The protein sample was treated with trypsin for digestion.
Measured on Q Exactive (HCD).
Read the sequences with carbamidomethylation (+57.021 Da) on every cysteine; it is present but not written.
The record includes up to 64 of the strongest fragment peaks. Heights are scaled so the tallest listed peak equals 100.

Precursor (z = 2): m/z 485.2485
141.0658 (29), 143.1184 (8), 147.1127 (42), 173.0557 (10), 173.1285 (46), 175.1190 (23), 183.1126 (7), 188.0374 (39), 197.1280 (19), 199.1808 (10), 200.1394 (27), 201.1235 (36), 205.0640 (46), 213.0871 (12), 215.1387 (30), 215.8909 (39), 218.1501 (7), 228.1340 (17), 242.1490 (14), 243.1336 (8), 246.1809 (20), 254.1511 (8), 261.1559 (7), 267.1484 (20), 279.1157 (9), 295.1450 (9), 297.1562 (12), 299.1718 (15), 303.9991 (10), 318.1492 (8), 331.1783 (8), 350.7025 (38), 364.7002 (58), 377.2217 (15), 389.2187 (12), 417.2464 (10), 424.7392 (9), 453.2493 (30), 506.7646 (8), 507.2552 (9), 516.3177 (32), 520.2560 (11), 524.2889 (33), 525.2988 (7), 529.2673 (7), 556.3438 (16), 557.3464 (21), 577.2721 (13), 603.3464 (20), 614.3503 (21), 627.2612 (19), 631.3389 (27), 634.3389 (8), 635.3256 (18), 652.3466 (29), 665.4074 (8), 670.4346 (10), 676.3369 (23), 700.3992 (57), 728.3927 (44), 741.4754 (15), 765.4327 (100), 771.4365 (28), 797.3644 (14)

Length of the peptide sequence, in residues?
Residue count: 8.

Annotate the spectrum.
y1 147.1127
y2 246.1809
y3 377.2217
y4 524.2889
y5 652.3466
y6 765.4327
b2 205.0640
b3 318.1492
y5-NH3 635.3256
b2-CH4SO 141.0658
b3-CH4SO 254.1511
precursor-CH4SO++ 453.2493
internal-LQF 389.2187
internal-LQFM 520.2560

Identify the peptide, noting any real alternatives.
1. GM[+15.9949]LQFMVK [very strong, 99%]
Another precursor seems to contribute: ELPDVLER (2+, m/z 485.76): y1 175.1190, b2 243.1336, y3 417.2464, y4 516.3177, y5 631.3389, y6 728.3927